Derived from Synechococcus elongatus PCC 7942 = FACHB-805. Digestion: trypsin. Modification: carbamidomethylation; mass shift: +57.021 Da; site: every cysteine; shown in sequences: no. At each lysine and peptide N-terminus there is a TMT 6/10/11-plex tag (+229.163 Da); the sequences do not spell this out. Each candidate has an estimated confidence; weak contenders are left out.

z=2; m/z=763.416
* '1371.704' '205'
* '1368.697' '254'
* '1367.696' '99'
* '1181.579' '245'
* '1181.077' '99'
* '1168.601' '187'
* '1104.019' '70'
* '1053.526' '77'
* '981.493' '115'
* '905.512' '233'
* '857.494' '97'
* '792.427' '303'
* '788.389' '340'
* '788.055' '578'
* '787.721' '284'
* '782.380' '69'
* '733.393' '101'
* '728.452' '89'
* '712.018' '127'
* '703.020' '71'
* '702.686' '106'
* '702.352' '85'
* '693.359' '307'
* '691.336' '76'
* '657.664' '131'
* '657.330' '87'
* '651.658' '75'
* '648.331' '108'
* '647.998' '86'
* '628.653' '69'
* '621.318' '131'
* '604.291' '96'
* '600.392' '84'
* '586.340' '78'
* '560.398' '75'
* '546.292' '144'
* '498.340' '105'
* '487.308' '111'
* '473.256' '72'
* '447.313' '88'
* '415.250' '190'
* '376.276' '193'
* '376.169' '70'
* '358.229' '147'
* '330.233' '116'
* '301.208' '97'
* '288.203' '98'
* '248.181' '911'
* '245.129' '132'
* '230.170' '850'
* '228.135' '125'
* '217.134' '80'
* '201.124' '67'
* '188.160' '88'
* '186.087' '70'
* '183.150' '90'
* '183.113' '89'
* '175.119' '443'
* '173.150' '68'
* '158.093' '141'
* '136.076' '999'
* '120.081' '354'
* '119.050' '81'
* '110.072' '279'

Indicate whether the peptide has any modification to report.
The answer is no.

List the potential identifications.
QGMFVLPFMAR
Estimated confidence: 99%
Other possibilities: nothing close

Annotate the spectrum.
m/z 120.081: imm(F)
m/z 158.093: y1-NH3
m/z 175.119: y1
m/z 230.170: intact tag
m/z 330.233: a1
m/z 358.229: b1
m/z 376.169: internal-PFM
m/z 415.250: b2
m/z 546.292: b3
m/z 604.291: y5-NH3
m/z 621.318: y5
m/z 693.359: b4
m/z 792.427: b5
m/z 905.512: b6
m/z 1168.601: y10

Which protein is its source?
Photosystem II CP47 reaction center protein (psbB, P31094), residues 58 to 68.

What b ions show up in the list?
b1, b2, b3, b4, b5 and b6.

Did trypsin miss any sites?
No missed sites.